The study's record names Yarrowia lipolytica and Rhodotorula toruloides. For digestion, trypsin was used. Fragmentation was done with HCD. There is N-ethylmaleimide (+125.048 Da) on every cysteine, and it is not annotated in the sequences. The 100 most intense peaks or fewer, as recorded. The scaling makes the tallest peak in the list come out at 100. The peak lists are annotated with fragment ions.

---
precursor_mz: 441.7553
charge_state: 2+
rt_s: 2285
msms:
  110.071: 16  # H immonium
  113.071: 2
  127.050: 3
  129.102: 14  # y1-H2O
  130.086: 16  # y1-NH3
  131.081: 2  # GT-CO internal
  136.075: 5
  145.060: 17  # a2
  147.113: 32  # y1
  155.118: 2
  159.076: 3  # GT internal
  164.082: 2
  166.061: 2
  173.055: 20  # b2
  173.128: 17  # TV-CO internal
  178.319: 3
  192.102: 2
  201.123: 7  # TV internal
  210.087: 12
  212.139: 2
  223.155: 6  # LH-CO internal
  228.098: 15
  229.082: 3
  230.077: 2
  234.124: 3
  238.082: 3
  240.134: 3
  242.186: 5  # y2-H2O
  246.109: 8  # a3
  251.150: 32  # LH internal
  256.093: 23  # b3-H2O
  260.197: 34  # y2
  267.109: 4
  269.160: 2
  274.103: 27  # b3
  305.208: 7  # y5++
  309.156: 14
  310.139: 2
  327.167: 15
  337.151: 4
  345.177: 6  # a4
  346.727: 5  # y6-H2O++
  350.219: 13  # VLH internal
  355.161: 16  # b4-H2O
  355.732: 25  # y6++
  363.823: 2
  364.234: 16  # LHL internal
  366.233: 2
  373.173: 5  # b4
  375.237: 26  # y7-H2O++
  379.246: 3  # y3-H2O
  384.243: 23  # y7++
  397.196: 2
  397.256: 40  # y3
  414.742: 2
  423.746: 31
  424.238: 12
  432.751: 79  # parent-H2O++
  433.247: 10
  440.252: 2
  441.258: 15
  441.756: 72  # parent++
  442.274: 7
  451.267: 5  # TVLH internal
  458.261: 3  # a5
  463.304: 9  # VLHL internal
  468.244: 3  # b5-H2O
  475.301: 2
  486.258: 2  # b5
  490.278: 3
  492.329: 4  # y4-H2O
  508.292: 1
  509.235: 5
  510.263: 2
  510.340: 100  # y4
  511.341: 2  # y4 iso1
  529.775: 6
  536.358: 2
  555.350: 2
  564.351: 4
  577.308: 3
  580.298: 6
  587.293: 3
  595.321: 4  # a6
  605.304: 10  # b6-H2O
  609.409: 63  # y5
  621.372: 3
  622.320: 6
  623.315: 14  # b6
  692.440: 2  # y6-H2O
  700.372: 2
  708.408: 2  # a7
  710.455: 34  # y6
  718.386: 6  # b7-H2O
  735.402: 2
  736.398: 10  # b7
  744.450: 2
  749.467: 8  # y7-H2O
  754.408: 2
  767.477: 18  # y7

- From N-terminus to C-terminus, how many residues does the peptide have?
  Residues: 8.

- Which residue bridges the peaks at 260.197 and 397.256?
  The match is histidine (H): gap 137.059, residue mass 137.059.

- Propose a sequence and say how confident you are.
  {"DGTVLHLK": 0.99}

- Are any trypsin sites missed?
  None.

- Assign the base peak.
  Ion: y4. m/z: 510.340. Corresponds to the last 4 residues (LHLK), charge 1+.